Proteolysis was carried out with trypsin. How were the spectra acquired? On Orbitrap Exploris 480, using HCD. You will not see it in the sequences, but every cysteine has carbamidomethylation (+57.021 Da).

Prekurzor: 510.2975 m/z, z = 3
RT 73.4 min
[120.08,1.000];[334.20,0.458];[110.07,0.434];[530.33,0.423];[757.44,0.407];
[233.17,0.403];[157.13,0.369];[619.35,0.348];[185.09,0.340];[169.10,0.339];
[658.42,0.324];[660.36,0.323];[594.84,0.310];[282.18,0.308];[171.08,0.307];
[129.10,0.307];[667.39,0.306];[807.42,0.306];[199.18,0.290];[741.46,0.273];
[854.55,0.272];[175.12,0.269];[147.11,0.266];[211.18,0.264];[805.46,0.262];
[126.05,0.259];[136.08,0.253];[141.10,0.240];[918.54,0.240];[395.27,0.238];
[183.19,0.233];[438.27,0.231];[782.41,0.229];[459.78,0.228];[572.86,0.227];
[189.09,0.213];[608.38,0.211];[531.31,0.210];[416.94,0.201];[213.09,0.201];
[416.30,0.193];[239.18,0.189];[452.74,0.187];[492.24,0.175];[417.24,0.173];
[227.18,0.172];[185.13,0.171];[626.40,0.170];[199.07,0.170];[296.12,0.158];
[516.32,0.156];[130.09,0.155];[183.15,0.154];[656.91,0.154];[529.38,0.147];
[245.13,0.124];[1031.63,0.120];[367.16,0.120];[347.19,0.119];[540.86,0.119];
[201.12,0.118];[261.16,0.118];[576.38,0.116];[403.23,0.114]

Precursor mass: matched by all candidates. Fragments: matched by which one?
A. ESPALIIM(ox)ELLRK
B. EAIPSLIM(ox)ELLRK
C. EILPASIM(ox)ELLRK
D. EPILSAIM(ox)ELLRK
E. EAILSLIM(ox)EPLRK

A, that is, ESPALIIM(ox)ELLRK.

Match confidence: very high, 99%
Peak annotations: 147.11 is y1; 416.30 is y3; 529.38 is y4; 658.42 is y5; 805.46 is y6; 403.23 is y6++; 918.54 is y7; 459.78 is y7++; 1031.63 is y8; 516.32 is y8++; 572.86 is y9++; 608.38 is y10++; 656.91 is y11++; 438.27 is y11+++; 129.10 is y1-H2O; 130.09 is y1-NH3; 741.46 is y6-CH4SO; 854.55 is y7-CH4SO; 540.86 is y9-CH4SO++; 576.38 is y10-CH4SO++; 199.07 is b2-H2O; 296.12 is b3-H2O; 367.16 is b4-H2O; 189.09 is a2; 282.18 is internal-PAL; 395.27 is internal-PALI